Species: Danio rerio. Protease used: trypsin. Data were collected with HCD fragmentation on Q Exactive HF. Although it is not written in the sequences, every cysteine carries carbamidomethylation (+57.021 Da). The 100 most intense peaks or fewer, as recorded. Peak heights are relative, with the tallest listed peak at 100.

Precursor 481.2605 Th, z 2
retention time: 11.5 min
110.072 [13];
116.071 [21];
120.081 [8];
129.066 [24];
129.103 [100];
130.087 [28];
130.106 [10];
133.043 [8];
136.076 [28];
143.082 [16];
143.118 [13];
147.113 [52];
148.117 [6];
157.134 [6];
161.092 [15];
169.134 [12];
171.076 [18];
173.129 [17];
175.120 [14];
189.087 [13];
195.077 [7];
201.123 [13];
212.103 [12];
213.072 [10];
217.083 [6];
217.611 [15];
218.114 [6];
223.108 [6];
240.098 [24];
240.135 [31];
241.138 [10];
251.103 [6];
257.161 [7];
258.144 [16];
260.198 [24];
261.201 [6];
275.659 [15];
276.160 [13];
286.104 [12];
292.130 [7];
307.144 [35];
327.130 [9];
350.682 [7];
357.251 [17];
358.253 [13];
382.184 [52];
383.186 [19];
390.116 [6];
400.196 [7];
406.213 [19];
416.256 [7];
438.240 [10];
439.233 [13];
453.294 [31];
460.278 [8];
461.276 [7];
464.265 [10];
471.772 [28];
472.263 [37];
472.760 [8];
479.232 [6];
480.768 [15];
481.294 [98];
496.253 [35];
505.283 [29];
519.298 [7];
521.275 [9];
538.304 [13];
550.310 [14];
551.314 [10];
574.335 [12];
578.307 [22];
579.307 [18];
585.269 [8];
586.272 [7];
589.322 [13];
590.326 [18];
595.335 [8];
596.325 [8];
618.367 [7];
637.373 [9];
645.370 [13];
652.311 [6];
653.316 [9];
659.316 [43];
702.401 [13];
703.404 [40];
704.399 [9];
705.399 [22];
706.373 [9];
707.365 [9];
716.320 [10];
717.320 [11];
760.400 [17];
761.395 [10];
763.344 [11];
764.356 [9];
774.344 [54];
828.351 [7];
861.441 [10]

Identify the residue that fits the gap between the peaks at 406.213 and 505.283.
A difference of 99.070 is observed; it matches valine (V), residue mass 99.068.

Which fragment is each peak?
y1 +K: 147.113
y2 +C: 307.144
y3 +V: 406.213
y4 +V: 505.283
y5 +I: 618.367
y6 +S: 705.399
y1-H2O: 129.103
y1-NH3: 130.087
b2-NH3: 240.098
b3-NH3: 327.130
b4-H2O: 439.233
b5-H2O: 538.304
b6-H2O: 637.373
imm. C(cam): 133.043
y1-H2O isotope: 130.106
y1 isotope: 148.117

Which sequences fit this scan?
QQSIVVCK, 99%